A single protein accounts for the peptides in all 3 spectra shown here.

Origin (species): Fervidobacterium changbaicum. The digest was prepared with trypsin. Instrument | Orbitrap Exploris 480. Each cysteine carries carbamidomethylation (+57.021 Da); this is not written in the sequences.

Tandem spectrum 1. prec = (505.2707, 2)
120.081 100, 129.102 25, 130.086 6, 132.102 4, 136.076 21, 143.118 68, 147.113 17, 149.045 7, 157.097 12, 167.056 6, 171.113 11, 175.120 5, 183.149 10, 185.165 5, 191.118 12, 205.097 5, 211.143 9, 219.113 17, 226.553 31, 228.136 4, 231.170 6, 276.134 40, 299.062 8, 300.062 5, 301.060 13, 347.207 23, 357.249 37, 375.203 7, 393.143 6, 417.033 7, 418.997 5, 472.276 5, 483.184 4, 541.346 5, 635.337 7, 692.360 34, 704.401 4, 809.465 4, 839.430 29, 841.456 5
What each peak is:
147.113  y(1)
357.249  y(3)
472.276  y(4)
635.337  y(5)
692.360  y(6)
839.430  y(7)
171.113  b(2)
375.203  b(4)
129.102  y(1)-H2O
130.086  y(1)-NH3
143.118  a(2)
347.207  a(4)
183.149  PI-CO internal
205.097  FG internal
211.143  PI internal
483.184  FGYD internal
120.081  Imm-F
136.076  Imm-Y
What it could be:
* GLFGYDPIK, confident, 99%

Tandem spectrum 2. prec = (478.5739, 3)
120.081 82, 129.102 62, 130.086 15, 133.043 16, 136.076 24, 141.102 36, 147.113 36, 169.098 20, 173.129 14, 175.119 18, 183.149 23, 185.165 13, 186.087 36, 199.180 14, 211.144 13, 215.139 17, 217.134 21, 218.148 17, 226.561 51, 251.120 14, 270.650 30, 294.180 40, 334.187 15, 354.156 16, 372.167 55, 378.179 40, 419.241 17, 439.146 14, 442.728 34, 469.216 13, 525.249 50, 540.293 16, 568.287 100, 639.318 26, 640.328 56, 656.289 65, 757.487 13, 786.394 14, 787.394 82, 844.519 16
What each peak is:
147.113  y(1)
218.148  y(2)
378.179  y(3)
525.249  y(4)
656.289  y(5)
372.167  b(3)
469.216  b(4)
568.287  b(5)
129.102  y(1)-H2O
130.086  y(1)-NH3
354.156  b(3)-H2O
540.293  a(5)
294.180  PVP internal
334.187  HPV internal
439.146  MFC internal
120.081  Imm-F
133.043  Imm-C(cam)
What it could be:
* SFHPVPIMFCAK, confident, 99%

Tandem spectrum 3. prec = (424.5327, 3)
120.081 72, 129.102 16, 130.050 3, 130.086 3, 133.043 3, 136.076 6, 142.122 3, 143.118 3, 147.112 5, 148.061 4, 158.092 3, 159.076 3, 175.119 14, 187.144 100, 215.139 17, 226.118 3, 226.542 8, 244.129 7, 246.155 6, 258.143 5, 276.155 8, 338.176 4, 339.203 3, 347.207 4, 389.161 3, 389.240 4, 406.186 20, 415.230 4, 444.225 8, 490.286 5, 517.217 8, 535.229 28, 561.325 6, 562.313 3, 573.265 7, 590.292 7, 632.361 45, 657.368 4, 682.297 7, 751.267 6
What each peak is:
175.119  y(1)
246.155  y(2)
406.186  y(3)
535.229  y(4)
682.297  y(5)
347.207  b(3)
590.292  b(5)
158.092  y(1)-NH3
389.161  y(3)-NH3
517.217  y(4)-H2O
444.225  b(4)-NH3
573.265  b(5)-NH3
120.081  Imm-F
133.043  Imm-C(cam)
What it could be:
* KAFNEFECAR, confident, 99%

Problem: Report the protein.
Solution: Probable 2,3-bisphosphoglycerate-independent phosphoglycerate mutase (apgM, A0ABX5QQ66).

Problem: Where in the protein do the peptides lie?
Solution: GLFGYDPIK (77-85), SFHPVPIMFCAK (348-359), KAFNEFECAR (367-376).

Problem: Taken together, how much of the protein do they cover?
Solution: Residues covered: 31; residues in the protein: 403; coverage: 8%.